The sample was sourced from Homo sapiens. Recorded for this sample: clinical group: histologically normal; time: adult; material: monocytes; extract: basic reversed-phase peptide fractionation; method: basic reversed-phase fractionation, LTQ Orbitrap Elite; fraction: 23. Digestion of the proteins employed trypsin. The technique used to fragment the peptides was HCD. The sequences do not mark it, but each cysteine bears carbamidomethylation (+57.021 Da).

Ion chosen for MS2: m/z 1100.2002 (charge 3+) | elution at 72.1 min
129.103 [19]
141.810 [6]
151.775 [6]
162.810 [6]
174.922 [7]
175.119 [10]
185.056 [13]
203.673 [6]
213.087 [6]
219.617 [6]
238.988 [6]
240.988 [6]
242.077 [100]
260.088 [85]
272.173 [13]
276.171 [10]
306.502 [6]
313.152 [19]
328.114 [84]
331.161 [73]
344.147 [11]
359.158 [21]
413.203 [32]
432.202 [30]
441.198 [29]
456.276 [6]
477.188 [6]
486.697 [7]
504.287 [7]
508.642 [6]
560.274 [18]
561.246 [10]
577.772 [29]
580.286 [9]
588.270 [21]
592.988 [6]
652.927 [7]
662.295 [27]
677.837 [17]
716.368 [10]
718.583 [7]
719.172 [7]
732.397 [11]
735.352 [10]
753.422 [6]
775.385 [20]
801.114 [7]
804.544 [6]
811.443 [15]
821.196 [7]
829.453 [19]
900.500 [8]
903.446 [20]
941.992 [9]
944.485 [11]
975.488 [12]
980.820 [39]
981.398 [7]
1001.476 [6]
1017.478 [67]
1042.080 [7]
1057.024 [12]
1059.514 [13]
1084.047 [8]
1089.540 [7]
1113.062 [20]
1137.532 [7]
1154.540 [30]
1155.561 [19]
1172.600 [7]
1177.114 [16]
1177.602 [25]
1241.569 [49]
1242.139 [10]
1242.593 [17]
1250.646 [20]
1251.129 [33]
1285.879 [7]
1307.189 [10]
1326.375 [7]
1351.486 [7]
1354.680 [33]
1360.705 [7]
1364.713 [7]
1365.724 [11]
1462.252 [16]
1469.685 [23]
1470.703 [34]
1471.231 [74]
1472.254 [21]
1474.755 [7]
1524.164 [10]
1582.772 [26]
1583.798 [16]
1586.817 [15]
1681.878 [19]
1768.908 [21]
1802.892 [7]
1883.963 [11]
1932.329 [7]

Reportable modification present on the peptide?
Yes - deamidation on N1.

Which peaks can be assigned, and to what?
{"y1": 175.119, "y2": 272.173, "y3": 432.202, "y4": 561.246, "y5": 662.295, "y6": 775.385, "y7": 903.446, "y8": 1017.478, "y9": 1154.540, "y9²⁺": 577.772, "y10": 1241.569, "y11": 1354.680, "y11²⁺": 677.837, "y12": 1469.685, "y12²⁺": 735.352, "y13": 1582.772, "y19²⁺": 1113.062, "y20²⁺": 1177.114, "y21²⁺": 1250.646, "y22²⁺": 1307.189, "y25²⁺": 1470.703, "b3": 260.088, "b4": 359.158, "y9-NH3": 1137.532, "y21-NH3²⁺": 1242.139, "y28-NH3²⁺": 1583.798, "b2-H2O": 185.056, "b3-H2O": 242.077, "a4": 331.161, "internal-PD": 213.087, "internal-FK": 276.171, "internal-PDD": 328.114, "internal-DDI": 344.147, "internal-PDDI": 441.198, "internal-DIFK": 504.287, "internal-PDDIF": 588.270, "internal-PDDIFK": 716.368}

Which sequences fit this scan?
N[Deamidated]SGVPDDIFKLDDLSVLDLSHNQLTECPR [99%]

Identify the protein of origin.
Protein flightless-1 homolog (FLII, Q13045), residues 93 to 121.

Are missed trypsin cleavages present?
1 left uncut: after K10.

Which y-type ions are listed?
y1, y2, y3, y4, y5, y6, y7, y8, y9, y10, y11, y12, y13, y19, y20, y21, y22 and y25.

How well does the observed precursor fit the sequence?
-1.1 ppm, based on a calculated m/z of 1100.2014.